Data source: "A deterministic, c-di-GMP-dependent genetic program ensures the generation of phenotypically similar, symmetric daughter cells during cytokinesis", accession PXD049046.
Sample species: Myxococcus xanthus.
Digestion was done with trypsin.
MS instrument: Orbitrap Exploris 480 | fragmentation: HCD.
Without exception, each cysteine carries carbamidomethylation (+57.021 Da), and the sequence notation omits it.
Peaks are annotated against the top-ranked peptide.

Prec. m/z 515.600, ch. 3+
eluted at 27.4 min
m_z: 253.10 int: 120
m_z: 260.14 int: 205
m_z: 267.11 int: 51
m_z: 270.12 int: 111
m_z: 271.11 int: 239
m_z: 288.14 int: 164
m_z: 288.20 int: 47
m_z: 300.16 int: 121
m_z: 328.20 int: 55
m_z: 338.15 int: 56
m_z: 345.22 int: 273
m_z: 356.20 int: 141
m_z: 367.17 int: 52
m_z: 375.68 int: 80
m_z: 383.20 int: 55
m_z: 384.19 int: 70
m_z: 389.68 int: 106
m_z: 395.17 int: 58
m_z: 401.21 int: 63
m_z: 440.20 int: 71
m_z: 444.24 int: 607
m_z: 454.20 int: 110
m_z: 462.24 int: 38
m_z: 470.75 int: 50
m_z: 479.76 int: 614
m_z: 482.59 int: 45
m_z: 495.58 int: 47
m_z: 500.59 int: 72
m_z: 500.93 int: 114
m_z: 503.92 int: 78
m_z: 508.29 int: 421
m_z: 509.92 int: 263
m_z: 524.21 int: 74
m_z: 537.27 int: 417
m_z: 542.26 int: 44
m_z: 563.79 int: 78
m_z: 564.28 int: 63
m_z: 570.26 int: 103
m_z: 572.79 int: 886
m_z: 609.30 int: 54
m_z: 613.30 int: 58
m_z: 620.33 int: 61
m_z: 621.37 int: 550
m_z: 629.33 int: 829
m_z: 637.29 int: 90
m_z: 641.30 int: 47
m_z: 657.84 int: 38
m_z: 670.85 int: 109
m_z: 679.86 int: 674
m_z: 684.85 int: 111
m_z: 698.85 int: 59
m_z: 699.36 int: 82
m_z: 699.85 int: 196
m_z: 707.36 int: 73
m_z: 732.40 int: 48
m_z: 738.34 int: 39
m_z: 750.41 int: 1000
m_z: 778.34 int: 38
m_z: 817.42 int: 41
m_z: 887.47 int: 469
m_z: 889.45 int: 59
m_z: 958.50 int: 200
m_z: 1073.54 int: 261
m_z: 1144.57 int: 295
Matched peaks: 288.20 = y2, 345.22 = y3, 508.29 = y4, 621.37 = y5, 750.41 = y6, 887.47 = y7, 444.24 = y7 2+, 958.50 = y8, 479.76 = y8 2+, 1073.54 = y9, 537.27 = y9 2+, 1144.57 = y10, 572.79 = y10 2+, 629.33 = y11 2+, 679.86 = y12 2+, 288.14 = b2, 328.20 = y3-NH3, 732.40 = y6-H2O, 470.75 = y8-H2O 2+, 563.79 = y10-H2O 2+, 564.28 = y10-NH3 2+, 620.33 = y11-H2O 2+, 670.85 = y12-H2O 2+, 270.12 = b2-H2O, 383.20 = b3-H2O, 260.14 = a2, 509.92 = parent-NH3 3+, 267.11 = int. HE, 300.16 = int. LAD, 338.15 = int. AHE, 395.17 = int. ADAH, 401.21 = int. TLAD
Potential peptides:
1. WTLADAHELYGIR (0.99)
Modifications: none
Elemental formula: C71H105N19O20
Calculated monoisotopic mass: 1543.7783 Da
Intensity explained: 78%
Backbone bonds with an ion: 11 of 12
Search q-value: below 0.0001
From protein: Biosynthetic arginine decarboxylase (speA, A0A7Y4IF32)
Residues: 30-42
Organism: Myxococcus xanthus
Neutral mass: 1543.778 Da